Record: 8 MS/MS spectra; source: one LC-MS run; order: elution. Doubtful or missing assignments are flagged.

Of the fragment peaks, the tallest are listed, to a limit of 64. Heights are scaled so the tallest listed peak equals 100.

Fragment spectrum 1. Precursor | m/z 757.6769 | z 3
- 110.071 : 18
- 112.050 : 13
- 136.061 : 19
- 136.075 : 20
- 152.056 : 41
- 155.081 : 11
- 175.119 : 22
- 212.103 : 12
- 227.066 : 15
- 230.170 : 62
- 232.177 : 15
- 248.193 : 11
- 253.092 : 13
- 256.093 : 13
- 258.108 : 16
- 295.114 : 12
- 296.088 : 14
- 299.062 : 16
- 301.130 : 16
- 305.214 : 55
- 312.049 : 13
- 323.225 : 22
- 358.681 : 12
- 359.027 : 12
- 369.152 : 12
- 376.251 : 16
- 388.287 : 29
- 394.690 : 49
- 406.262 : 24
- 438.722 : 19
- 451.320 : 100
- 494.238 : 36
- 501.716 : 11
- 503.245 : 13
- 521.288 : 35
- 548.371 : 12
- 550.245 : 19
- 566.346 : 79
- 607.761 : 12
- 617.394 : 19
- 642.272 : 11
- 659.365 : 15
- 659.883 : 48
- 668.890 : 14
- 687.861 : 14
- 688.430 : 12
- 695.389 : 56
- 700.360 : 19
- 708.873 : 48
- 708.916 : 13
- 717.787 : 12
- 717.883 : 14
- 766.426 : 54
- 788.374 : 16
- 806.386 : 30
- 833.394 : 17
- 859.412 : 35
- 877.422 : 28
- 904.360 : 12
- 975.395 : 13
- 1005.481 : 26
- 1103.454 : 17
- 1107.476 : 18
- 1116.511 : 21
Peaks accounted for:
451.320 y1 +K(+304.21)
566.346 y2 +D
695.389 y3 +E
766.426 y4 +A
406.262 b1 +(+304.21)-T
521.288 b2 +D
904.360 b5 +TS(+79.97)D
975.395 b6 +A
1103.454 b7 +Q
806.386 b5-H3PO4
877.422 b6-H3PO4
1005.481 b7-H3PO4
305.214 tag ion
Potential peptides:
1. (+304.21)-TDTS(+79.97)DAQEDSAAEDK(+304.21)	moderate
2. (+304.21)-TDT(+79.97)SDAQEDSAAEDK(+304.21)	very weak
These differ only in where the modification sits.
Taxon: Mus musculus

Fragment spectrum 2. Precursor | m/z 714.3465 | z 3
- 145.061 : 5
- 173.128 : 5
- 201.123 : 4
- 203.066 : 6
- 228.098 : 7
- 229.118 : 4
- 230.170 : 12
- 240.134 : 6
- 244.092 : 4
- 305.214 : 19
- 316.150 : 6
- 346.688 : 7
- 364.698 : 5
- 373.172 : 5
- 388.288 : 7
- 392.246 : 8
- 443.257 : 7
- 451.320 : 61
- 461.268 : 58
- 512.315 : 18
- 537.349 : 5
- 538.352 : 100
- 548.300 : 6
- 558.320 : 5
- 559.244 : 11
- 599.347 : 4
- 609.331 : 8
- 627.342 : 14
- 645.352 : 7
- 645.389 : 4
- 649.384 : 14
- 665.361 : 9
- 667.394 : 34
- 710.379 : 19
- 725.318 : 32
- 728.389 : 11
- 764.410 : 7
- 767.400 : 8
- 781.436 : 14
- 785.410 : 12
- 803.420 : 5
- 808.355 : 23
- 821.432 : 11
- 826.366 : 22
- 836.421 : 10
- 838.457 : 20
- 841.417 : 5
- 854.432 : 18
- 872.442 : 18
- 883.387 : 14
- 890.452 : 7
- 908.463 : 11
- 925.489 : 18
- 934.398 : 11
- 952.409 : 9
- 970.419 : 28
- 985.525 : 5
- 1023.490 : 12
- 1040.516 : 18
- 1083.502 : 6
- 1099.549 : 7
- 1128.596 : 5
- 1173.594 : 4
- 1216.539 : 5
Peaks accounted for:
451.320 y1 +K(+304.21)
538.352 y2 +S
667.394 y3 +E
781.436 y4 +N
838.457 y5 +G
925.489 y6 +S
1040.516 y7 +D
392.246 b1 +(+304.21)-S
559.244 b2 +S(+79.97)
1216.539 b9
649.384 y3-H2O
764.410 y4-NH3
821.432 y5-NH3
908.463 y6-NH3
1023.490 y7-NH3
461.268 b2-H3PO4
558.320 b3-H3PO4
645.352 b4-H3PO4
725.318 b4-H2O
826.366 b5-H2O
803.420 b6-H3PO4
883.387 b6-H2O
890.452 b7-H3PO4
970.419 b7-H2O
1083.502 b8-H2O
145.061 int. GS
173.128 int. SL-CO
201.123 int. SL
203.066 int. DS
229.118 int. LD
244.092 int. NE
316.150 int. SLD
373.172 int. GSLD
305.214 tag ion
Potential peptides:
1. (+304.21)-SS(+79.97)PSTGSLDSGNESK(+304.21)	very strong
Matched intensity: 67%; Taxon: Mus musculus; Order not shown by the fragments: P3-L8

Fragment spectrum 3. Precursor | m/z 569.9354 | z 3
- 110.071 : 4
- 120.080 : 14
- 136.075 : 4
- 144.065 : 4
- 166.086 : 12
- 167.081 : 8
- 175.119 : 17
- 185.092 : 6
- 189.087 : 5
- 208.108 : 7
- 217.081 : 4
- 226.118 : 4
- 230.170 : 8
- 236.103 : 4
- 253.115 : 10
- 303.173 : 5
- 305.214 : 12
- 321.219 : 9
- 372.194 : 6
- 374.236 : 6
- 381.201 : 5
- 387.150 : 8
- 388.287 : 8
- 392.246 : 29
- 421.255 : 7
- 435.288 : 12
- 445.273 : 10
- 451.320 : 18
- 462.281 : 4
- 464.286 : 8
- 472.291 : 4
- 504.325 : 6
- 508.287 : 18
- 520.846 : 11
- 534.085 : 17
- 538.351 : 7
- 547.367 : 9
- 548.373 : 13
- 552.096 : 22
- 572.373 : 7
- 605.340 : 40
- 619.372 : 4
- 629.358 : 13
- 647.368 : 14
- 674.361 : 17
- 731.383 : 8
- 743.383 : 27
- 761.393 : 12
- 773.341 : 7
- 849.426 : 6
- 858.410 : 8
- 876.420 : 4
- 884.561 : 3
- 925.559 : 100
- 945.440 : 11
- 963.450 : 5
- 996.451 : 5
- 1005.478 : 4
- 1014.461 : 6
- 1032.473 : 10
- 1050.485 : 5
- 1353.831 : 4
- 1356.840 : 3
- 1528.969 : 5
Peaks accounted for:
175.119 y1 +R
421.255 y3 +FV
508.287 y4 +S
605.340 y5 +P
303.173 y5^2
392.246 b1 +(+304.21)-S
647.368 b4 +APS
849.426 b6 +SD
674.361 y6-H3PO4
761.393 y7-H3PO4
381.201 y7-H3PO4^2
876.420 y8-H3PO4
963.450 y9-H3PO4
1050.485 y10-H3PO4
445.273 b2-H2O
629.358 b4-H2O
1005.478 b8-H3PO4
435.288 a2
619.372 a4
387.150 int. PSSD
120.080 immonium F
305.214 tag ion
Potential peptides:
1. (+304.21)-SAPSSDSS(+79.97)PSFVR	strong
Matched intensity: 38%; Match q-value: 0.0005; Taxon: Mus musculus; Order not shown by the fragments: A2-S4, S5-D6, S7-S8, F11-V12

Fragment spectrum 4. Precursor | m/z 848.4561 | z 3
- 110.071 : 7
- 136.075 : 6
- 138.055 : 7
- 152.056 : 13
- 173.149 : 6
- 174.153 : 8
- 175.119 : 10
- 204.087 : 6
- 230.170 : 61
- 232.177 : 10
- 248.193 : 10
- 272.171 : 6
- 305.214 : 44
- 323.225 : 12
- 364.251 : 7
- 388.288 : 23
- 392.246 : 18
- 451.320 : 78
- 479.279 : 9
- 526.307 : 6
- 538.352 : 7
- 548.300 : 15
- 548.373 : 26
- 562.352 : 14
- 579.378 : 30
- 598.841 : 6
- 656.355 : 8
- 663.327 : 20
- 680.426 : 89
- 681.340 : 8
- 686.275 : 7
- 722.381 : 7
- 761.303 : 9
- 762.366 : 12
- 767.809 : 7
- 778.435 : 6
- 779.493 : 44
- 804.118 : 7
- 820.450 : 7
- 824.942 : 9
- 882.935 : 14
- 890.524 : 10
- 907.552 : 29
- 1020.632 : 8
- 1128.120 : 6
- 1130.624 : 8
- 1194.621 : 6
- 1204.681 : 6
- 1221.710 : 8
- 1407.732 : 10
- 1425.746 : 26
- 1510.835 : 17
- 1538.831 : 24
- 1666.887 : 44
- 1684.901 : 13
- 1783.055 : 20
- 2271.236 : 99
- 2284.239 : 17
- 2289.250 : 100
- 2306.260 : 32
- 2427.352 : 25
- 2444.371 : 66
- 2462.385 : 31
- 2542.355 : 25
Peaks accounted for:
451.320 y1 +K(+304.21)
579.378 y2 +Q
680.426 y3 +T
779.493 y4 +V
907.552 y5 +Q
1020.632 y6 +L
1221.710 y8 +SN
1783.055 y10 +K(+304.21)E
392.246 b1 +(+304.21)-S
479.279 b2 +S
761.303 b4 +S(+79.97)D
762.366 b8^2
882.935 b10^2 +LQ
562.352 y2-NH3
890.524 y5-NH3
1204.681 y8-NH3
548.300 b3-H3PO4
663.327 b4-H3PO4
656.355 b7-H3PO4^2
1425.746 b8-H3PO4
1538.831 b9-H3PO4
1666.887 b10-H3PO4
364.251 a1
305.214 tag ion
Potential peptides:
1. (+304.21)-SSS(+79.97)DK(+304.21)ESNLQVTQK(+304.21)	strong
Matched intensity: 44%; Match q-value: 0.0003; Taxon: Mus musculus; Order not shown by the fragments: S3-D4, K5-E6, S7-N8

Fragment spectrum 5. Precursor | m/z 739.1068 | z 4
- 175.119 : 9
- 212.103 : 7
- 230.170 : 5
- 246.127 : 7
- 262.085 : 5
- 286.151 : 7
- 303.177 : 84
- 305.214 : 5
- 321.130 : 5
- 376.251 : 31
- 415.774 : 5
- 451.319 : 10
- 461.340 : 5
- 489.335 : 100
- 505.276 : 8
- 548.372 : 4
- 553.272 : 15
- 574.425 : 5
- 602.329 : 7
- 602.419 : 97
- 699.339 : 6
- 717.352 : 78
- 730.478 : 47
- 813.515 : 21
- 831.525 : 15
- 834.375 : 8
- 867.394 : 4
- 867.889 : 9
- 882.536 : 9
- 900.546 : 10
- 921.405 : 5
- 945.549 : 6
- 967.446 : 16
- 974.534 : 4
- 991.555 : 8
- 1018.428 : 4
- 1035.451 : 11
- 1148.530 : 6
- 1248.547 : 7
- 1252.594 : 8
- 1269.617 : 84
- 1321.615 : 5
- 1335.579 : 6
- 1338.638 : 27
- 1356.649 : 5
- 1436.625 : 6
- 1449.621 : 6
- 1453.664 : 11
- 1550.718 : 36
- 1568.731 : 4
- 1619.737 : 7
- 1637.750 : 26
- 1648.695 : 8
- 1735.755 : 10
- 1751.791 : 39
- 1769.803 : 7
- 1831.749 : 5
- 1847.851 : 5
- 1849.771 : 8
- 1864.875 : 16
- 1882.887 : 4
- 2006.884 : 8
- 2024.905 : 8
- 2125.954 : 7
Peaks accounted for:
175.119 y1 +R
303.177 y2 +Q
717.352 y6
1269.617 y11
1436.625 y12 +S(+79.97)
1648.695 y14 +PD
1849.771 y16 +NS
376.251 b1 +(+304.21)-A
489.335 b2 +L
602.419 b3 +I
730.478 b4 +Q
831.525 b5 +T
991.555 b6 +C(+57.02)
286.151 y2-NH3
699.339 y6-H2O
1252.594 y11-NH3
1338.638 y12-H3PO4
1453.664 y13-H3PO4
1550.718 y14-H3PO4
1637.750 y15-H3PO4
1751.791 y16-H3PO4
1831.749 y16-H2O
1864.875 y17-H3PO4
2024.905 y18-H3PO4
2125.954 y19-H3PO4
813.515 b5-H2O
974.534 b6-NH3
461.340 a2
574.425 a3
262.085 int. TC(+57.02)
553.272 int. PPRSD
305.214 tag ion
Potential peptides:
1. (+304.21)-ALIQTC(+57.02)LNSPDS(+79.97)PPRSDPTTDQR	strong
Matched intensity: 79%; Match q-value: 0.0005; Taxon: Mus musculus; Order not shown by the fragments: N8-S9, P10-D11, P13-D17, P18-D21

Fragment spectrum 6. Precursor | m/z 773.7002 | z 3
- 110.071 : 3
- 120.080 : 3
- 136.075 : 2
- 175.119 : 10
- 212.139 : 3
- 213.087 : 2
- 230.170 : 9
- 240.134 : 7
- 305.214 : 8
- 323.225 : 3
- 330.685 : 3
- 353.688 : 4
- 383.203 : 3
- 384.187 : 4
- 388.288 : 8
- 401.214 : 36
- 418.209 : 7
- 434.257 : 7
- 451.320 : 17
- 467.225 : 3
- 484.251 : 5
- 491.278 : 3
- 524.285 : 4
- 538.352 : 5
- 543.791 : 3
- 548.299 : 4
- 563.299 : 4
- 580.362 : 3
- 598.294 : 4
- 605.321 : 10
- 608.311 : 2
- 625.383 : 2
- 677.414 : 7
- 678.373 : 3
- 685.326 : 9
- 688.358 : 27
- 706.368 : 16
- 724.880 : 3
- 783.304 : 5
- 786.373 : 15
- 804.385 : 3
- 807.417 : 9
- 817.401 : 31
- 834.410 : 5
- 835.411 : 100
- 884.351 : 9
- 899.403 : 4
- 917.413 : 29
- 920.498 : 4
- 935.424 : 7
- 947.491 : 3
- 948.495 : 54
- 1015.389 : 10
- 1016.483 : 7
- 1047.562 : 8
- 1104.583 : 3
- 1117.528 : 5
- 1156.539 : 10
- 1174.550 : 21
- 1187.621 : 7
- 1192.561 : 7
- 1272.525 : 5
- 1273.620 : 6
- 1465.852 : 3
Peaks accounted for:
175.119 y1 +R
401.214 y3 +PE
783.304 y6 +SNT(+79.97)
884.351 y7 +T
1015.389 y8 +M
1272.525 y11 +GTV
434.257 b1 +(+304.21)-E
491.278 b2 +G
548.299 b3 +G
605.321 b4 +G
706.368 b5 +T
835.411 b6 +E
948.495 b7 +L
1047.562 b8 +V
1104.583 b9 +G
383.203 y3-H2O
384.187 y3-NH3
484.251 y4-H3PO4
598.294 y5-H3PO4
685.326 y6-H3PO4
786.373 y7-H3PO4
917.413 y8-H3PO4
1016.483 y9-H3PO4
1117.528 y10-H3PO4
1174.550 y11-H3PO4
1273.620 y12-H3PO4
688.358 b5-H2O
817.401 b6-H2O
1187.621 b10-H2O
678.373 a5
807.417 a6
920.498 a7
305.214 tag ion
Potential peptides:
1. (+304.21)-EGGGTELVGTVMTSNT(+79.97)PER	very strong
Matched intensity: 76%; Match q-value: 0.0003; Order not shown by the fragments: T10-V11, S14-T16, P17-E18

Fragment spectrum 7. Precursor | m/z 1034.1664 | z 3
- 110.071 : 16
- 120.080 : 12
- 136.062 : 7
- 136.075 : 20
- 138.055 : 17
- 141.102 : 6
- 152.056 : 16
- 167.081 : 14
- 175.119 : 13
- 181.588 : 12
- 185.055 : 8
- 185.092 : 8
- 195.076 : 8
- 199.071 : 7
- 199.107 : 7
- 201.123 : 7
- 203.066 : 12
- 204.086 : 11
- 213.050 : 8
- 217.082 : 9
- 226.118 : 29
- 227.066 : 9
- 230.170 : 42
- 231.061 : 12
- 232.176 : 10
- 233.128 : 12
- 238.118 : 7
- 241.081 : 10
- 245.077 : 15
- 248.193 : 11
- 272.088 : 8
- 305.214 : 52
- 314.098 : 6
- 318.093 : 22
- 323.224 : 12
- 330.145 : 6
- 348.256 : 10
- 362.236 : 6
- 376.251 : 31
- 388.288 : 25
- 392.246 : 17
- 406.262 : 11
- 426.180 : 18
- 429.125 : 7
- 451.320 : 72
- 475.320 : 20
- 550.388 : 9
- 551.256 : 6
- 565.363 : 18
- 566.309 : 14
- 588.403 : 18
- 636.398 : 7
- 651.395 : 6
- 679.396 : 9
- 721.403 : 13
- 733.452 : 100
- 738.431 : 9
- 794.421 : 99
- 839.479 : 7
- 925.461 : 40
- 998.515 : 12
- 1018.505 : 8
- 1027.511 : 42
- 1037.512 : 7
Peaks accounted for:
451.320 y1 +K(+304.21)
565.363 y2 +N
636.398 y3 +A
733.452 y4 +P
392.246 b1 +(+304.21)-S
566.309 b3 +SS
679.396 b4 +L
794.421 b5 +D
925.461 b6 +M
651.395 a4
136.075 immonium Y
305.214 tag ion
Potential peptides:
1. (+304.21)-SSSLDMT(+79.97)PYSTPQMSPATTPANK(+304.21)	weak
2. (+304.21)-SSSLDMTPYSTPQMSPATT(+79.97)PANK(+304.21)	very weak
3. (+304.21)-SSSLDMTPYSTPQMS(+79.97)PATTPANK(+304.21)	very weak
4. (+304.21)-SSSLDMTPYST(+79.97)PQMSPATTPANK(+304.21)	very weak
These differ only in where the modification sits.

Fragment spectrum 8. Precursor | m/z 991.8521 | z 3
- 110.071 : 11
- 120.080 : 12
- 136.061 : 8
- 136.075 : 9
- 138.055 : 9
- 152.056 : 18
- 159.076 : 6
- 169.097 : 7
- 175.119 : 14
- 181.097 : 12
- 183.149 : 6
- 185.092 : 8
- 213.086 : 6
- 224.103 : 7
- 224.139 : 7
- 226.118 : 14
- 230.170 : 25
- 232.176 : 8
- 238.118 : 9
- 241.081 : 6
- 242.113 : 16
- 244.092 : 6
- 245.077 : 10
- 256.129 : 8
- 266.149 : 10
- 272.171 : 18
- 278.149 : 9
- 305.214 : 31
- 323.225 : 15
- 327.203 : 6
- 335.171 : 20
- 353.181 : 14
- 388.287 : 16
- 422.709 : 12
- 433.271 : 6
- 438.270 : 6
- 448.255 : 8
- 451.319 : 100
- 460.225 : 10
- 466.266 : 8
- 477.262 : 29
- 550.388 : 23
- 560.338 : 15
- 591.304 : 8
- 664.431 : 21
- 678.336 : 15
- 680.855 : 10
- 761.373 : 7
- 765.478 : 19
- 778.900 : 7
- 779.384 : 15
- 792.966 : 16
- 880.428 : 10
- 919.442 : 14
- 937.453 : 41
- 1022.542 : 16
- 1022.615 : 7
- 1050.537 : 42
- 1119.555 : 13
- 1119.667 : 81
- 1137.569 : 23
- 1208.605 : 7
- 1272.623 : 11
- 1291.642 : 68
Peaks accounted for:
451.319 y1 +K(+304.21)
550.388 y2 +V
664.431 y3 +N
765.478 y4 +T
1022.615 y7 +GSL
1119.667 y8 +P
560.338 y8^2
792.966 y13^2
477.262 b2 +(+304.21)-GD
591.304 b4 +GG
678.336 b5 +S
779.384 b6 +T
880.428 b7 +T
937.453 b8 +G
1050.537 b9 +L
1137.569 b10 +S
1208.605 b11 +A
761.373 b6-H2O
919.442 b8-H2O
1119.555 b10-H2O
1291.642 b12-H3PO4
1022.542 a9
159.076 int. TG
169.097 int. PA
224.103 int. PGS-H2O
238.118 int. PAS-H2O
242.113 int. PGS
256.129 int. PAS
266.149 int. PPA
353.181 int. PPAS
466.266 int. PPASL
305.214 tag ion
Potential peptides:
1. (+304.21)-GDGGSTTGLSAT(+79.97)PPASLPGSLTNVK(+304.21)	very strong
Matched intensity: 67%; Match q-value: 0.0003; Taxon: Mus musculus; Order not shown by the fragments: G1-D2, P13-L17, G19-L21

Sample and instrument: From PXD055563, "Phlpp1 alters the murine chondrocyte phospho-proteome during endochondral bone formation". The sample comes from Mus musculus. The proteins were cleaved with trypsin. Spectra were acquired on Orbitrap Fusion Lumos.